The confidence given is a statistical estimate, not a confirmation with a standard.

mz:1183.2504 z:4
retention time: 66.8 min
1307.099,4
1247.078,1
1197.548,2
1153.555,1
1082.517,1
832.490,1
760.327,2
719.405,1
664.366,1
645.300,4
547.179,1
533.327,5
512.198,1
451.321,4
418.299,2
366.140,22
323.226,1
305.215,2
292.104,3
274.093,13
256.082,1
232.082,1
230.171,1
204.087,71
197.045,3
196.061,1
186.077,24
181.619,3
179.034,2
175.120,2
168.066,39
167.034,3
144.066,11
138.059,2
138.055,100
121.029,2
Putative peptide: no peptide assigned
Neutral mass: 4728.972 Da

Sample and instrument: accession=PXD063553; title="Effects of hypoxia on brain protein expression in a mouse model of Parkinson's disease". The analysed material came from Mus musculus. Sample conditions: strain: C57BL/6J; material: substantia nigra; extract: phosphopeptide enrichment (Fe-NTA); method: TMTpro multiplex, Orbitrap LC-MS/MS; mixed conditions: alpha-synuclein monomer or preformed fibril injection, normoxia (21% oxygen) or hypoxia (11% oxygen). Protein digestion was performed with trypsin. Precursors were fragmented using HCD.